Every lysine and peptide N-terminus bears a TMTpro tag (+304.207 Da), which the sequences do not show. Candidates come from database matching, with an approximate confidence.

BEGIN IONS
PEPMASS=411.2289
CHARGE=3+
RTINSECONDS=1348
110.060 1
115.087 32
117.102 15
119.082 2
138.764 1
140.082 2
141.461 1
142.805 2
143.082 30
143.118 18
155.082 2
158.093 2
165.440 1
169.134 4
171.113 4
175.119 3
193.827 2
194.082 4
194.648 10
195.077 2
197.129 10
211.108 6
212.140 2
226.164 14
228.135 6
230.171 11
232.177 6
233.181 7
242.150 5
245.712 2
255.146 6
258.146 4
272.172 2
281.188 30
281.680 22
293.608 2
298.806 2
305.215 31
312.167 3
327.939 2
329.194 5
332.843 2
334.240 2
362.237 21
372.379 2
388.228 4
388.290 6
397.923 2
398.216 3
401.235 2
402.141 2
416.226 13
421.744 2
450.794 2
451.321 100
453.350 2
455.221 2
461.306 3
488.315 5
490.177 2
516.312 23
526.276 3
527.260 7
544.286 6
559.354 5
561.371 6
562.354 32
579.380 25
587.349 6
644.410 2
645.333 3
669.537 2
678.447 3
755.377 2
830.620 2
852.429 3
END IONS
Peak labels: y1 +R 175.119 | y2 +P 272.172 | y3 +G 329.194 | y4 +S 416.226 | y5 +Q 544.286 | y6 +T 645.333 | b1 +G 362.237 | b3 +PG 516.312 | b4 +A 587.349 | y1-17 158.093 | y2-17 255.146 | y3-17 312.167 | y4-18 398.216 | y5-18 526.276 | y5-17 527.260 | y8-18 755.377 | y9-18 852.429 | a1 334.240 | a3 488.315 | a4 559.354 | intact tag 305.215
ID: GPGATQSGPR
Confidence: confident
PTMs: only the fixed ones; Chemical formula: C45[13C]7H87N15[15N]2O17; Calculated monoisotopic mass: 1230.6641 Da; Precursor error: +0.6 ppm; Backbone bonds with an ion: 8 of 9; Source protein: Protein bassoon (Bsn, O88737); Protein positions: 266-275; Observed mass: 1230.665 Da

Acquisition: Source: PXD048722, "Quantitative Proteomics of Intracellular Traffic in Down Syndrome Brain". The origin of the sample is Mus musculus. Recorded for this sample: strain: Ts65Dn x B6C3F1 offspring; material: cerebral cortex synaptic fraction; extract: Triton-insoluble synaptic fraction. Digestion was done with trypsin. Spectrometer: Orbitrap Fusion.